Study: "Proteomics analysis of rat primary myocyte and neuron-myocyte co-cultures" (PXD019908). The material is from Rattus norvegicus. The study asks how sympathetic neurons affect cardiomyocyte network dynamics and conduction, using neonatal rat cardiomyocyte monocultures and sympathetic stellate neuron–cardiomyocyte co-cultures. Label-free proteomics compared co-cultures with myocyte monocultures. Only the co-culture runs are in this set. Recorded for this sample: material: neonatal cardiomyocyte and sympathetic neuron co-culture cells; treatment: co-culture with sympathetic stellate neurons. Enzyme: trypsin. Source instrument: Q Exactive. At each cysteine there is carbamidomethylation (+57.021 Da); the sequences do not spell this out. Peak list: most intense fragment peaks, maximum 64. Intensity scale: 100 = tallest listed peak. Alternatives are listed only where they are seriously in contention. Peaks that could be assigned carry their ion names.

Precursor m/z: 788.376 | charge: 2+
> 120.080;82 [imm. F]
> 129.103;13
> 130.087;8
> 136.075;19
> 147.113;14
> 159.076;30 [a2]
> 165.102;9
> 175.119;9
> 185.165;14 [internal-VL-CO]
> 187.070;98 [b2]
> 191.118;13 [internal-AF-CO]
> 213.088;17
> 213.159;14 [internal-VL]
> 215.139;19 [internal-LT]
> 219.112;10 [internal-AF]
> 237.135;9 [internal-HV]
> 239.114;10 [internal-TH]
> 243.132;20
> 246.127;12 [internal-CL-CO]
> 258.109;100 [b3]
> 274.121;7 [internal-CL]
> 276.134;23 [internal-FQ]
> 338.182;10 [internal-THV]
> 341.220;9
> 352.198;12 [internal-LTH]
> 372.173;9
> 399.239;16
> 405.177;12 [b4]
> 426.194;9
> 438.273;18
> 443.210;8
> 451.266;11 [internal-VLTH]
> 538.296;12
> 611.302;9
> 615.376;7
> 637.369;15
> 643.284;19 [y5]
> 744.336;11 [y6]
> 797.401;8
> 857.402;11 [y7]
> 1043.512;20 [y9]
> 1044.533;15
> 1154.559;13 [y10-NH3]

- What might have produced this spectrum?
  DAAFQSVLTHVCLD (99%)

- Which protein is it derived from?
  Outer mitochondrial transmembrane helix translocase (Atad1, Q505J9), residues 348 to 361.